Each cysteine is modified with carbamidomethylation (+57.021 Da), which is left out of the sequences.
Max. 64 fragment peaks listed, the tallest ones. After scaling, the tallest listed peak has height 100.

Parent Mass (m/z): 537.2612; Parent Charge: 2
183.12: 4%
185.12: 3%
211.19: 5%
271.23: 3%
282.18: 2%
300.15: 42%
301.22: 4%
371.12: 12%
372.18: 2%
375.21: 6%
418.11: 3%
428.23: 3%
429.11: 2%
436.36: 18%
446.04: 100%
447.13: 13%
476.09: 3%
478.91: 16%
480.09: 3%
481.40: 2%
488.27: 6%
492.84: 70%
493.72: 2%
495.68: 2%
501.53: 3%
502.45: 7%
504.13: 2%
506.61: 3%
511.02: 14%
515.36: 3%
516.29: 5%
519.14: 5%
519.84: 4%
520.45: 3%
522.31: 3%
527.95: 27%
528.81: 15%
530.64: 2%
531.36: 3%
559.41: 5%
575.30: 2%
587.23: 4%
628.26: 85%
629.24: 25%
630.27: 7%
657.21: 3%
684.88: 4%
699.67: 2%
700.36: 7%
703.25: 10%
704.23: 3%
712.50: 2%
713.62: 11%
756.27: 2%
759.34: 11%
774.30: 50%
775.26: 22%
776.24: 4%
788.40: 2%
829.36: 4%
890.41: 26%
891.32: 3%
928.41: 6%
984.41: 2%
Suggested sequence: LTACPCAPLA, probability 0.99
Mods: only the fixed ones
Molecular formula: C45H76N12O14S2
Calculated mass: 1072.5045 Da
Precursor error: +3.1 ppm
Intensity explained: 53%
Backbone bonds with an ion: 6 of 9
Residues whose order the peaks leave open: L1-A3, P8-L9
Fragment matches:
- y2-H2O, 185.12
- y3-H2O, 282.18
- y3, 300.15
- y4, 371.12
- y4 isotope, 372.18
- a4, 418.11
- b4-H2O, 428.23
- b4, 446.04
- b4 isotope, 447.13
- y5, 531.36
- y6, 628.26
- y6 isotope, 629.24
- b6, 703.25
- b6 isotope, 704.23
- b7-H2O, 756.27
- b7, 774.30
- b7 isotope, 775.26
- y7, 788.40
- b9, 984.41

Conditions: The sample was sourced from Eubacterium limosum. Sample details: strain: ATCC 8486; genome: CP019962.1; material: cells; treatment: gamma-butyrobetaine as growth substrate; dose: 50 mM; medium: defined anaerobic low salt medium. Protease used: trypsin. The instrument was Orbitrap Fusion. Fragment m/z values are accurate only to about 0.5.